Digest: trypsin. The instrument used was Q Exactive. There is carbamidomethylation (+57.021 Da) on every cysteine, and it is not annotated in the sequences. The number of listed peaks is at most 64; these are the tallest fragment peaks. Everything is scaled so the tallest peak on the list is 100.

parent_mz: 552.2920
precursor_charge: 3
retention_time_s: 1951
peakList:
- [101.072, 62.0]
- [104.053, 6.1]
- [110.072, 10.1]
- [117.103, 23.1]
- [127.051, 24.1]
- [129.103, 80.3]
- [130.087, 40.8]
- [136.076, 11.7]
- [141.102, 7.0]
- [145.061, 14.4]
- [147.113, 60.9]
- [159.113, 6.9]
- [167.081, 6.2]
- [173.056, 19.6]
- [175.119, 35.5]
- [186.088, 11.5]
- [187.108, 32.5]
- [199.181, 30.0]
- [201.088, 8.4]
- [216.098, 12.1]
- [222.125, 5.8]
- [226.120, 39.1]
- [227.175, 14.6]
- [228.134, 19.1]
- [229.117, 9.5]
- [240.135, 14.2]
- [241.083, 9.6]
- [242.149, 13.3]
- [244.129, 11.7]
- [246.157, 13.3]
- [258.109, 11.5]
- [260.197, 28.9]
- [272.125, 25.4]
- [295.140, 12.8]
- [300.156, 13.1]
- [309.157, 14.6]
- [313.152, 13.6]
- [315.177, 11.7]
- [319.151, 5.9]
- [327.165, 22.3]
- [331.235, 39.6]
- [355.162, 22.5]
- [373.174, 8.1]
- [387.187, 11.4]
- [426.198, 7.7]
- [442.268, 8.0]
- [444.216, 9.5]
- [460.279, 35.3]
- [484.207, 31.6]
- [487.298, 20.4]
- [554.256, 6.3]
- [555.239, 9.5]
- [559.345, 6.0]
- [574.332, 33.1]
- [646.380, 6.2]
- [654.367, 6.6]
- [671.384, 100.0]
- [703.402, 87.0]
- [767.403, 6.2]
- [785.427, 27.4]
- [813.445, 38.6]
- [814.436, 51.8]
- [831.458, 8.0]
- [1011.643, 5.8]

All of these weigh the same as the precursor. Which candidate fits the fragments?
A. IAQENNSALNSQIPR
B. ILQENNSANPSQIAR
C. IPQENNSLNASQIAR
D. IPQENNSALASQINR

Result: B, ILQENNSANPSQIAR. Matched fragment ions of the b and y series: 1 for A, 7 for B, 4 for C and 1 for D.

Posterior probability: 99%
Annotated peaks: [(671.38, "y6"), (101.07, "imm(Q)"), (175.12, "y1"), (574.33, "y5"), (199.18, "a2"), (785.43, "y7"), (487.30, "y4"), (227.18, "b2"), (313.15, "internal PSQ"), (246.16, "y2"), (295.14, "internal PSQ-H2O")]
Probable co-eluting peptide: GDVQGSVEALK/2 at m/z 551.79, with y1 147.11, b2 173.06, y2 260.20, b3 272.13, y3 331.24, y4 460.28, y5 559.35, y6 646.38, y7 703.40, y8 831.46